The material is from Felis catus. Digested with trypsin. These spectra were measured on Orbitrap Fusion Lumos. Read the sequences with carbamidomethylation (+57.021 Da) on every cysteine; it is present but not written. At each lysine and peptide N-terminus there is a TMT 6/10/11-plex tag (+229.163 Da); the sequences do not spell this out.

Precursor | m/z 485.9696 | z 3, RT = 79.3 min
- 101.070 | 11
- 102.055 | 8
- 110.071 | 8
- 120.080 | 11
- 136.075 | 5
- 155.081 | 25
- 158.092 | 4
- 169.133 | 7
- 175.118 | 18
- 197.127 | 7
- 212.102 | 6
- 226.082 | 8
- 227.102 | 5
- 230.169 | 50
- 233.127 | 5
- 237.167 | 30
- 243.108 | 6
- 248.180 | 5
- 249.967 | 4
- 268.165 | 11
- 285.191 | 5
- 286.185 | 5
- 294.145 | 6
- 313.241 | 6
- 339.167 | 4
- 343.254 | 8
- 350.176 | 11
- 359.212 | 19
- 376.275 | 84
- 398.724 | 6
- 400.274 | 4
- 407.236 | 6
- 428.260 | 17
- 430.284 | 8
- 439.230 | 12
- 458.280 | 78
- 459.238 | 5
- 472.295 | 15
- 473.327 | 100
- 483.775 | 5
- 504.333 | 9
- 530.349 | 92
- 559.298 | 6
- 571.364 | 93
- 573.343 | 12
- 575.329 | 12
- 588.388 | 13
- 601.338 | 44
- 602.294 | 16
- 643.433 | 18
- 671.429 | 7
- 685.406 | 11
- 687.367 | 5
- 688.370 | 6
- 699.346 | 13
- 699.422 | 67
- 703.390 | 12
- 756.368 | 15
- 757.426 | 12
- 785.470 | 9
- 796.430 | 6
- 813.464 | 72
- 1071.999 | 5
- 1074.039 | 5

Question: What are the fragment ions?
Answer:
m/z 473.327: y(2)
m/z 571.364: b(3)
m/z 530.349: y(3)
m/z 376.275: y(1)
m/z 458.280: b(2)
m/z 813.464: b(5)
m/z 699.422: b(4)
m/z 230.169: intact tag
m/z 237.167: y(2)++
m/z 155.081: internal-GP
m/z 359.212: b(1)
m/z 643.433: y(4)
m/z 101.070: Q immonium
m/z 268.165: internal-LGP
m/z 785.470: a(5)
m/z 102.055: E immonium
m/z 430.284: a(2)
m/z 671.429: a(4)
m/z 243.108: internal-QN

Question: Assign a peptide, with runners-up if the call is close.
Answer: EVLQNLGPK - high

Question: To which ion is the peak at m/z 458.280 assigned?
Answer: The m/z 458.280 peak is b(2), meaning the first 2 residues (EV), charge 1+.

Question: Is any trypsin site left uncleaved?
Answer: Zero missed sites.